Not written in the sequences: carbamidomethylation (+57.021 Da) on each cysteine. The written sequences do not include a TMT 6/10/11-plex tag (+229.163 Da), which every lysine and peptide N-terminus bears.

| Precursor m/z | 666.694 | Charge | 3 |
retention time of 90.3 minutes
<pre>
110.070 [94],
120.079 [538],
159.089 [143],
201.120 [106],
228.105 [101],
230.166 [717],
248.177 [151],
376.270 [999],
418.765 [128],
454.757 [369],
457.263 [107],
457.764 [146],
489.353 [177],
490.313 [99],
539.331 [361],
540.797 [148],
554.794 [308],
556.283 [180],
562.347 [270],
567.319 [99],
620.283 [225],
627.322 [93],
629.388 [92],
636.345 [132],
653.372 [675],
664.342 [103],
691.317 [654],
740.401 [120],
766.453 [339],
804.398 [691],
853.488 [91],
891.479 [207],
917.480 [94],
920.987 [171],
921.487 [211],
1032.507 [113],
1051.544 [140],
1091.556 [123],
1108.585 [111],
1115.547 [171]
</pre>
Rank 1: QM(+15.99)N(+0.98)AIIDTVINYK (80%) / Q(+0.98)M(+15.99)NAIIDTVINYK (20%)
These differ only in where the modification sits.
Protein match: SWI/SNF-related matrix-associated actin-dependent regulator of chromatin subfamily A member 2 (Smarca2, Q6DIC0); Protein positions: 1391-1403
Marked peaks for the first candidate:
<pre>
110.070 [94] = n/a,
120.079 [538] = n/a,
159.089 [143] = n/a,
201.120 [106] = int(TV),
228.105 [101] = n/a,
230.166 [717] = intact tag,
248.177 [151] = n/a,
376.270 [999] = y1+,
418.765 [128] = n/a,
454.757 [369] = n/a,
457.263 [107] = n/a,
457.764 [146] = n/a,
489.353 [177] = n/a,
490.313 [99] = n/a,
539.331 [361] = y2+,
540.797 [148] = n/a,
554.794 [308] = n/a,
556.283 [180] = b3-CH4SO+,
562.347 [270] = n/a,
567.319 [99] = n/a,
620.283 [225] = b3+,
627.322 [93] = b4-CH4SO+,
629.388 [92] = n/a,
636.345 [132] = y3-NH3+,
653.372 [675] = y3+,
664.342 [103] = n/a,
691.317 [654] = b4+,
740.401 [120] = b5-CH4SO+,
766.453 [339] = y4+,
804.398 [691] = b5+,
853.488 [91] = b6-CH4SO+,
891.479 [207] = n/a,
917.480 [94] = b6+,
920.987 [171] = n/a,
921.487 [211] = n/a,
1032.507 [113] = b7+,
1051.544 [140] = n/a,
1091.556 [123] = n/a,
1108.585 [111] = n/a,
1115.547 [171] = b8-H2O+
</pre>

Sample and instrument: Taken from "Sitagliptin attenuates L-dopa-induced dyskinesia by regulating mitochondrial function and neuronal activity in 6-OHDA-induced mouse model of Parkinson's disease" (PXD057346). In terms of species, the sample is from Mus musculus. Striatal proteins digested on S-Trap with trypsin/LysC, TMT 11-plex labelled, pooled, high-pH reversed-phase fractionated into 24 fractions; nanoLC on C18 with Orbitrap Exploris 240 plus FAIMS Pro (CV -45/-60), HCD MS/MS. Sample details: run type: fraction series; material: striatum; mixed conditions: vehicle + L-dopa and sitagliptin + L-dopa; fraction: fraction 01. Digestion enzyme: trypsin. The instrument in this experiment was Orbitrap Exploris 240; ions were fragmented by HCD.